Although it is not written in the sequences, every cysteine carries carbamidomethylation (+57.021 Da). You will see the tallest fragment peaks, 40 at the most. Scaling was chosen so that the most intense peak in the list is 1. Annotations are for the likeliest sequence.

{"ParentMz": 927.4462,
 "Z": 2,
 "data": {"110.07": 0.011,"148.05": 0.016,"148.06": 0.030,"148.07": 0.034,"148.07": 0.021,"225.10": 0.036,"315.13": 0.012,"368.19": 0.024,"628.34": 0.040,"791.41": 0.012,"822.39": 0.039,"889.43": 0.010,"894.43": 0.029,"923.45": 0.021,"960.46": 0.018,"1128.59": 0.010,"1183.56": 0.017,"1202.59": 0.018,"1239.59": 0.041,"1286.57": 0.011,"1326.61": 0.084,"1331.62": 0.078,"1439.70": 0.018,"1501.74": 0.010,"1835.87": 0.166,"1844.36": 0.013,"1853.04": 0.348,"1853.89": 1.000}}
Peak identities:
y7 889.43
y8 +A 960.46
y10 +EL 1202.59
y11 +E 1331.62
y13 +AV 1501.74
b2 +HS 225.10
b8 894.43
parent 1853.89
imm(H) 110.07
Suggested sequence: HSQAVEELADQLEQT[Formyl]K
Assignment confidence: 35%

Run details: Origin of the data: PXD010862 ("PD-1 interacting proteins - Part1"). Taxonomy: Mus musculus. Sample details: material: CD4+ effector T cells; extract: Strep-Tactin affinity purification of PD-1 complexes. Proteins were subjected to digestion with trypsin. Spectra were acquired on Orbitrap Fusion Lumos. Multiply charged fragments may be listed at their singly charged m/z, since the data were charge-deconvoluted.